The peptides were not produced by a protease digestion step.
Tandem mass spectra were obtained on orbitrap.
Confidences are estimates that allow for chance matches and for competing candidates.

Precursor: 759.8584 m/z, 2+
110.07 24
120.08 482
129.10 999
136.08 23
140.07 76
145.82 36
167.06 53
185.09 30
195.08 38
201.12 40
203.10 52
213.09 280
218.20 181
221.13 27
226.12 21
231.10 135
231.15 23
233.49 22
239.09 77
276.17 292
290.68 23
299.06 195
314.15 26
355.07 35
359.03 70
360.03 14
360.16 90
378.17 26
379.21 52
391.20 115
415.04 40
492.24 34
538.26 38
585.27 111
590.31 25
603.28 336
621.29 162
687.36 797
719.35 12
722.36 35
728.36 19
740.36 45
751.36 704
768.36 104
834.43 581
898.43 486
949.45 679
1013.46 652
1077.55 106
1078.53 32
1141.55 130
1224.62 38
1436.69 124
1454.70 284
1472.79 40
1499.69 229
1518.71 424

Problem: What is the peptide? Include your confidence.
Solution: ETFKDFPQM(+15.99)GRF
ID confidence: 0.99

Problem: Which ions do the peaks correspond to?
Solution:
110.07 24 ?
120.08 482 immonium F
129.10 999 ?
136.08 23 ?
140.07 76 ?
145.82 36 ?
167.06 53 ?
185.09 30 ?
195.08 38 ?
201.12 40 ?
203.10 52 a2
213.09 280 b2-H2O
218.20 181 ?
221.13 27 ?
226.12 21 ?
231.10 135 b2
231.15 23 ?
233.49 22 ?
239.09 77 ?
276.17 292 ?
290.68 23 ?
299.06 195 ?
314.15 26 ?
355.07 35 ?
359.03 70 ?
360.03 14 ?
360.16 90 b3-H2O
378.17 26 b3
379.21 52 y3
391.20 115 internal FKD
415.04 40 ?
492.24 34 ?
538.26 38 ?
585.27 111 ?
590.31 25 y5-CH4SO
603.28 336 b5-H2O
621.29 162 b5
687.36 797 y6-CH4SO
719.35 12 ?
722.36 35 ?
728.36 19 ?
740.36 45 a6
751.36 704 y6
768.36 104 b6
834.43 581 y7-CH4SO
898.43 486 y7
949.45 679 y8-CH4SO
1013.46 652 y8
1077.55 106 y9-CH4SO
1078.53 32 ?
1141.55 130 y9
1224.62 38 y10-CH4SO
1436.69 124 ?
1454.70 284 ?
1472.79 40 ?
1499.69 229 ?
1518.71 424 precursor

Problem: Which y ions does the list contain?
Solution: y3, y6, y7, y8 and y9.

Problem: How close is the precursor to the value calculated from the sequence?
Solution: Since the calculated m/z is 759.8559, the error works out to +3.3 ppm.

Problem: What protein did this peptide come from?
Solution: Eukaryotic peptide chain release factor GTP-binding subunit ERF3B (GSPT2, Q8IYD1), residues 595 to 606 (other genes whose proteins hold it: 1).